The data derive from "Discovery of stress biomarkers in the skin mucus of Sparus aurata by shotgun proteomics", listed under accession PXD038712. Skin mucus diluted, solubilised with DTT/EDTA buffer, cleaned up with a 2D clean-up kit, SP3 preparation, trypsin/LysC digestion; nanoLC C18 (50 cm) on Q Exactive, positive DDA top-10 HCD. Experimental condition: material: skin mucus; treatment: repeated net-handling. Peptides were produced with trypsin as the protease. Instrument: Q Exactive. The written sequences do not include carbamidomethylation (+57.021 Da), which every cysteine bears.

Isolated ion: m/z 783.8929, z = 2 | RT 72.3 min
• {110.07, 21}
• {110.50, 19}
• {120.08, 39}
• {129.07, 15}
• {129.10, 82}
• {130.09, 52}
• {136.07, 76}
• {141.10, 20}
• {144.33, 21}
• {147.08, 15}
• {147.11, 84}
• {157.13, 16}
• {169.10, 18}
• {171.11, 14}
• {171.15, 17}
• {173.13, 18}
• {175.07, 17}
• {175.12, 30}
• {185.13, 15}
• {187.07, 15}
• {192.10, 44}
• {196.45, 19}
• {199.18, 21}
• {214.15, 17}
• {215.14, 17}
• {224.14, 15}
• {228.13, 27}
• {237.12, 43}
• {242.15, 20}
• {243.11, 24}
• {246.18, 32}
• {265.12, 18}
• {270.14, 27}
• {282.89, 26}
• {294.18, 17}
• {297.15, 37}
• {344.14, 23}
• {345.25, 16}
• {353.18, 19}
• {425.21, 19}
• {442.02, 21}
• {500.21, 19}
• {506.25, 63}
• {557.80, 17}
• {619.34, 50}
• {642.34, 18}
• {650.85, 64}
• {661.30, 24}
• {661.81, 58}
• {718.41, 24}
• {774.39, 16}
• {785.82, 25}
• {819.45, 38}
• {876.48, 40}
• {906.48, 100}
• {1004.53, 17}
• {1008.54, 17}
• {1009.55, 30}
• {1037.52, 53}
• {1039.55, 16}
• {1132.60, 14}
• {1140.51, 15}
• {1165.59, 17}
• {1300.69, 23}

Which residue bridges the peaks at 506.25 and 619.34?
The observed gap, 113.09, agrees with the residue mass of leucine or isoleucine (L/I), 113.08.

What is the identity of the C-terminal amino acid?
K (lysine).

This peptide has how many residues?
Residues: 16.

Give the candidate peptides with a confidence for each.
SSLNQMSTVLGSGSAK, confident

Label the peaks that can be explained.
| m/z | ion |
|---|---|
| 129.10 | y1-H2O |
| 130.09 | y1-NH3 |
| 147.08 | a2 |
| 147.11 | y1 |
| 175.07 | b2 |
| 270.14 | b3-H2O |
| 506.25 | y6 |
| 619.34 | y7 |
| 661.30 | b6 |
| 718.41 | y8 |
| 819.45 | y9 |
| 906.48 | y10 |
| 1037.52 | y11 |
| 1165.59 | y12 |